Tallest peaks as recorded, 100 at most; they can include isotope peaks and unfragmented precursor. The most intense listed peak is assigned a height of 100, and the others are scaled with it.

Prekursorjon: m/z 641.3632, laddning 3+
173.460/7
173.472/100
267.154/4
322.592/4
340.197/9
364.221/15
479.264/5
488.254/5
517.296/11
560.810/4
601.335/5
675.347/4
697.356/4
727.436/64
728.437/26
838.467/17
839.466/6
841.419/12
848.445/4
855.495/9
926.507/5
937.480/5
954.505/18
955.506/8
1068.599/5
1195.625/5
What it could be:
- GPNVVGPYGLLQPIADALK (90%)
Modifications: none | Chemical formula: C89H144N22O25 | Mass error: +0.2 ppm | Stretches of unproven order: G1-G9, P13-I14, A15-K19
Labelled peaks:
  727.436 y7
  728.437 y7 13C
  954.505 b10
  838.467 y8-17
  364.221 y7^2
  841.419 b9
  517.296 y5
  855.495 y8
  955.506 b10 13C
  839.466 y8-17 13C
  937.480 b10-17
  926.507 a10

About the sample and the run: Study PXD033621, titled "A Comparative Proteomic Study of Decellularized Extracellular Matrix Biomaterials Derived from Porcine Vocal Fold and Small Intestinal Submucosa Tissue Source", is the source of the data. Species of origin: Sus scrofa. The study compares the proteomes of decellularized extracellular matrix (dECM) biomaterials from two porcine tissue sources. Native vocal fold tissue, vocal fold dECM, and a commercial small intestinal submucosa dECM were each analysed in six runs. Vocal fold dECM made by NaCl lysis, nuclease and isopropanol washes, then cryomilling. Lysates run as a single stacking gel band, reduced with DTT, alkylated with iodoacetic acid, trypsin digested. Nano-LC C18 3 h gradient, Orbitrap Fusion, HCD top speed. Enzyme: trypsin. Acquisition instrument: Orbitrap Fusion.